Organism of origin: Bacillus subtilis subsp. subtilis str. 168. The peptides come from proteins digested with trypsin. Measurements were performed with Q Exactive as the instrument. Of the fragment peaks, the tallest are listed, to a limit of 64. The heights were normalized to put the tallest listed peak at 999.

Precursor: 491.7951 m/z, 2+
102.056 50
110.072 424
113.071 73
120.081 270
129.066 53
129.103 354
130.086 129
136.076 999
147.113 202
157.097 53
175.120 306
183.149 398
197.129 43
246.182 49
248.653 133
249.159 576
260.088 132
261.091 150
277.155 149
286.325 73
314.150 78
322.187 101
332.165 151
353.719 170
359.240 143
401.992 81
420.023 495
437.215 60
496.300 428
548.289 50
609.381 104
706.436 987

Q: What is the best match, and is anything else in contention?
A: IYPIHALR [near certain]

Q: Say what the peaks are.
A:
  110.072 imm H
  136.076 imm Y
  175.120 y(1)+
  248.653 y(4)++
  249.159 a(2)+
  277.155 b(2)+
  322.187 IHA internal
  353.719 y(6)++
  359.240 y(3)+
  496.300 y(4)+
  609.381 y(5)+
  706.436 y(6)+

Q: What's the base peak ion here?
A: The peak at m/z 136.076 is imm Y: the immonium ion of tyrosine.

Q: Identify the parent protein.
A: Uncharacterized HTH-type transcriptional regulator YkoM (ykoM, O34949), residues 114 to 121.